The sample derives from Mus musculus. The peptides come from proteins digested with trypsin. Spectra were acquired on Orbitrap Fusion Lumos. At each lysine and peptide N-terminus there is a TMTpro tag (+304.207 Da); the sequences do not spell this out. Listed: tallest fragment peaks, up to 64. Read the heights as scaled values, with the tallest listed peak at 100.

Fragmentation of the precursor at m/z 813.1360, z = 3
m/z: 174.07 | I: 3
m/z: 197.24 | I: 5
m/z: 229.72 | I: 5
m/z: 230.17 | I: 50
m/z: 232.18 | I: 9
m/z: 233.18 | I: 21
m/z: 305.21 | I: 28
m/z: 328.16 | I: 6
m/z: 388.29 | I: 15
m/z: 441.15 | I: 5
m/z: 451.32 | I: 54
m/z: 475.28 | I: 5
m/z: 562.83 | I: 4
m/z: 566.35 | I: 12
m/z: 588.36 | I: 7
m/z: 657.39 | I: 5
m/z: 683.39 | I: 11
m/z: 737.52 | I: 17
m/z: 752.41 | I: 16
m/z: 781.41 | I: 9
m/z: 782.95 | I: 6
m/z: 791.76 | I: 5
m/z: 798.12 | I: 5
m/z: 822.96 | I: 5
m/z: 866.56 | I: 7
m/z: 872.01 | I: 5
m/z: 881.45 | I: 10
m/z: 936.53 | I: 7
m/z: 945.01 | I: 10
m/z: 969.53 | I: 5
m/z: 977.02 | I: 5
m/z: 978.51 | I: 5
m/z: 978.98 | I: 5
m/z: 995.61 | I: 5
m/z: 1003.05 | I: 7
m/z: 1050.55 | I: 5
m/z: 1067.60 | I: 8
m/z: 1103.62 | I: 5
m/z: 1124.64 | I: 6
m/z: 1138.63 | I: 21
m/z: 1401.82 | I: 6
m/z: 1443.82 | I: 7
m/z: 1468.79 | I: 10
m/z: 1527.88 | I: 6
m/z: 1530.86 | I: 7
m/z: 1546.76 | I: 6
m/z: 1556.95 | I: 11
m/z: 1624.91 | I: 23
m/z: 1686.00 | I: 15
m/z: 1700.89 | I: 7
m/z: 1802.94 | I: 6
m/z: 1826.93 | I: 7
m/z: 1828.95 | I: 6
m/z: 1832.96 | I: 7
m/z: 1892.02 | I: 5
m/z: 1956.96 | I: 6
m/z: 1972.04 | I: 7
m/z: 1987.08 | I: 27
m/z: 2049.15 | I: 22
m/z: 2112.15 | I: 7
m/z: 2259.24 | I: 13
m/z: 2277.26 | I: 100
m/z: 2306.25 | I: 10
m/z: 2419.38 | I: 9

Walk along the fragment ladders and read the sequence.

Precursor neutral mass is 2436.386 Da (m/z 813.1360, charge state 3+).

y series, reading in from the C-terminus, initial value water plus a proton (19.018):
y1 451.32: +432.30 = K(+304.21)
y2 566.35: +115.03 = D
y? 752.41: +186.06 = possibly W, or A + D, or E + G (order not shown)
y? 881.45: +129.04 = E
y? 1700.89: +819.44 = a gap (residues unknown)
Subtract the last y ion from the whole peptide (MH+): 736.50 = K(+304.21) with the terminal +304.21

Stepping through the b ions from the N-terminus, beginning from a proton (1.007):
b1 737.52: +736.51 = K(+304.21) with the terminal +304.21
b2 866.56: +129.04 = E
b3 995.61: +129.05 = E
b4 1124.64: +129.03 = E
b5 1556.95: +432.31 = K(+304.21)
b6 1686.00: +129.05 = E
b? 1987.08: +301.08 = a gap (residues unknown)
MH+ - H2O - last b ion: 432.30 = K(+304.21)

That gives KEEEKE(186.06 Da)DK; these steps do not settle the rest.

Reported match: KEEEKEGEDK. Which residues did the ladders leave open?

GE weighs 186.064, for the gap of 186.06.
Calculated mass 2436.385 Da; observed 2436.386 Da.

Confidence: very strong
Fragment matches: whole tag 305.21, y1+ 451.32, b4++ 562.83, y2+ 566.35, y6++ 657.39, b1+ 737.52, y4+ 752.41, b2+ 866.56, b7++ 872.01, y5+ 881.45, b8++ 936.53, b3+ 995.61, b4+ 1124.64, b5+ 1556.95, b6+ 1686.00, y9+ 1700.89, b9+ 1987.08